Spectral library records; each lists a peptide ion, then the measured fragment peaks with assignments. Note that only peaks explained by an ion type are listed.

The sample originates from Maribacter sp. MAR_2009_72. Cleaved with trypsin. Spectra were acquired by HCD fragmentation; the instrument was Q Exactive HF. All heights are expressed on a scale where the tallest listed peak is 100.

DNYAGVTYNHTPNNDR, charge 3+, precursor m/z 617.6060
mz 230.077 intensity 100 = b2
mz 615.283 intensity 75 = y5
mz 694.319 intensity 51 = y12++
mz 136.075 intensity 51 = immonium Y
mz 716.331 intensity 37 = y6
mz 729.839 intensity 31 = y13++
mz 175.119 intensity 29 = y1
mz 393.139 intensity 29 = b3
mz 853.389 intensity 25 = y7
mz 967.433 intensity 22 = y8
mz 685.811 intensity 21 = y12-NH3++
mz 212.066 intensity 17 = b2-H2O
mz 811.369 intensity 16 = y14++
mz 202.082 intensity 16 = a2
mz 213.050 intensity 15 = b2-NH3
mz 607.268 intensity 13 = y10-H2O++
mz 250.118 intensity 13 = int(NY-CO)
mz 685.316 intensity 13 = y12-H2O++
mz 1130.494 intensity 12 = y9
mz 1231.535 intensity 10 = y10
mz 720.833 intensity 9 = y13-H2O++
mz 565.750 intensity 9 = y9++
mz 376.113 intensity 9 = b3-NH3
mz 665.806 intensity 8 = y11++
mz 278.113 intensity 8 = int(NY)
mz 418.190 intensity 8 = y7-H2O++
mz 484.222 intensity 8 = y8++
mz 365.146 intensity 7 = a3
Confidence: 0.99

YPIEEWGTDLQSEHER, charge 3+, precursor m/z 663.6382
mz 657.295 intensity 100 = y5
mz 785.351 intensity 56 = y6
mz 183.149 intensity 42 = int(PI-CO)
mz 1091.467 intensity 38 = b9
mz 1171.537 intensity 36 = y10
mz 441.221 intensity 31 = y3
mz 233.128 intensity 30 = a2
mz 679.309 intensity 29 = y11++
mz 261.123 intensity 26 = b2
mz 898.436 intensity 23 = y7
mz 1013.466 intensity 23 = y8
mz 175.119 intensity 22 = y1
mz 808.349 intensity 20 = y13++
mz 570.265 intensity 19 = y4
mz 159.091 intensity 19 = immonium W
mz 768.328 intensity 18 = y6-NH3
mz 469.229 intensity 18 = int(PIEE)
mz 586.269 intensity 17 = y10++
mz 384.668 intensity 17 = y6-NH3++
mz 211.145 intensity 16 = int(PI)
mz 340.187 intensity 15 = int(PIE)
mz 243.134 intensity 15 = int(IE)
mz 864.892 intensity 14 = y14++
mz 449.723 intensity 14 = y7++
mz 799.345 intensity 13 = y13-H2O++
mz 304.161 intensity 12 = y2
mz 734.826 intensity 12 = y12-H2O++
mz 1114.518 intensity 12 = y9
mz 670.798 intensity 11 = y11-NH3++
mz 632.291 intensity 11 = b5
Confidence: 0.99

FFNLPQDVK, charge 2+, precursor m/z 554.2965
mz 120.081 intensity 100 = immonium F
mz 586.319 intensity 51 = y5
mz 267.149 intensity 44 = a2
mz 813.446 intensity 21 = y7
mz 341.146 intensity 18 = int(PQD)
mz 295.144 intensity 15 = b2
mz 409.187 intensity 14 = b3
mz 86.097 intensity 12 = immonium L/I
mz 440.215 intensity 10 = int(PQDV)
mz 87.056 intensity 9 = immonium N
mz 699.401 intensity 8 = y6
mz 262.118 intensity 7 = int(FN)
mz 147.113 intensity 7 = y1
mz 246.182 intensity 6 = y2
mz 129.102 intensity 6 = y1-H2O
mz 361.206 intensity 5 = y3
mz 960.511 intensity 5 = y8
mz 796.421 intensity 5 = y7-NH3
mz 200.139 intensity 5 = int(NL-CO)
mz 84.081 intensity 4 = immonium K-NH3
mz 226.119 intensity 3 = int(PQ)
mz 228.134 intensity 3 = int(NL)
mz 130.086 intensity 3 = y1-NH3
mz 84.045 intensity 3 = immonium Q-NH3
mz 568.307 intensity 2 = y5-H2O
mz 454.228 intensity 2 = int(LPQD)
mz 472.241 intensity 2 = y4-NH3
mz 943.488 intensity 2 = y8-NH3
mz 101.071 intensity 2 = immonium Q
mz 375.200 intensity 2 = int(FNL)
mz 489.270 intensity 1 = y4
Confidence: 0.99

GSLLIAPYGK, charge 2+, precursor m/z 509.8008
mz 86.097 intensity 100 = immonium L/I
mz 464.250 intensity 49 = y4
mz 240.134 intensity 49 = b3-H2O
mz 535.286 intensity 33 = y5
mz 648.370 intensity 29 = y6
mz 258.144 intensity 26 = b3
mz 129.102 intensity 13 = y1-H2O
mz 761.458 intensity 13 = y7
mz 199.180 intensity 13 = int(LL-CO)
mz 204.134 intensity 12 = y2
mz 136.075 intensity 10 = immonium Y
mz 84.081 intensity 9 = immonium K-NH3
mz 147.113 intensity 9 = y1
mz 371.229 intensity 8 = b4
mz 130.086 intensity 6 = y1-NH3
mz 227.174 intensity 5 = int(LL)
mz 343.234 intensity 5 = a4
mz 446.239 intensity 4 = y4-H2O
mz 367.194 intensity 4 = y3
mz 353.218 intensity 4 = b4-H2O
mz 145.061 intensity 3 = b2
Confidence: 0.99